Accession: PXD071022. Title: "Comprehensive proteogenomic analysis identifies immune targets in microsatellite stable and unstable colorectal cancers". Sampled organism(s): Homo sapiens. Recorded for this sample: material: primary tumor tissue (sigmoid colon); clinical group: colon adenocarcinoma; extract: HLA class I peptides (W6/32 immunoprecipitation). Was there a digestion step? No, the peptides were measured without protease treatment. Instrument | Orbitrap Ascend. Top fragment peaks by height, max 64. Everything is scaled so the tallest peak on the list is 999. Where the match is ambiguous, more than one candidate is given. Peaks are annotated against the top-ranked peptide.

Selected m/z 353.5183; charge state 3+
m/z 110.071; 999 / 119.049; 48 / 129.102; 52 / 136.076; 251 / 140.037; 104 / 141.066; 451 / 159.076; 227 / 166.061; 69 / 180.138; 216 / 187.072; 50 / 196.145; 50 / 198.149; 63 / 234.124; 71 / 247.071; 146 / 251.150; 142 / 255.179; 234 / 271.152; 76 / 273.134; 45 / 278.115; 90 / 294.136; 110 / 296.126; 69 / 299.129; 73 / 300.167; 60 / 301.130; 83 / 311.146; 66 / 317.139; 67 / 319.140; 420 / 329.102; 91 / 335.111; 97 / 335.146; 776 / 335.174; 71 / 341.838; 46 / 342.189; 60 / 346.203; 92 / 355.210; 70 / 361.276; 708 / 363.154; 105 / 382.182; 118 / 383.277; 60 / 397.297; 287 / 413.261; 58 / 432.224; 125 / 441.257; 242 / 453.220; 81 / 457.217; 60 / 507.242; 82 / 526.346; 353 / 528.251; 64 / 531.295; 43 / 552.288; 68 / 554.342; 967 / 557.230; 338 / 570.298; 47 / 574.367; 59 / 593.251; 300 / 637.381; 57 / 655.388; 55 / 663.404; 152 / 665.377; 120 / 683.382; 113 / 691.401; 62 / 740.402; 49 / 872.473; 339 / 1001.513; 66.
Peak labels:
319.140 y2 +HY
432.224 y3 +I
531.295 y4 +V
872.473 y7 +NRA
1001.513 y8 +E
187.072 b2 +GE
457.217 b4 +NR
528.251 b5 +A
740.402 b7 +VI
301.130 y2-H2O
159.076 a2
342.189 internal NRA
441.257 internal NRAV
110.071 immonium H
136.076 immonium Y
Putative peptide: GENRAVIHY (confident)
PTMs: none
Formula: C46H71N15O14
Theoretical neutral mass: 1057.5305 Da
Precursor mass error: +2.4 ppm
Matched intensity: 28%
Backbone bonds with an ion: 6 of 8
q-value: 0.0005
Source protein: Actin-related protein 2/3 complex subunit 2 (ARPC2, O15144)
Residues: 138-146
Organism: Homo sapiens
Precursor neutral mass: 1057.533 Da
Order taken from the database: N3-R4, H8-Y9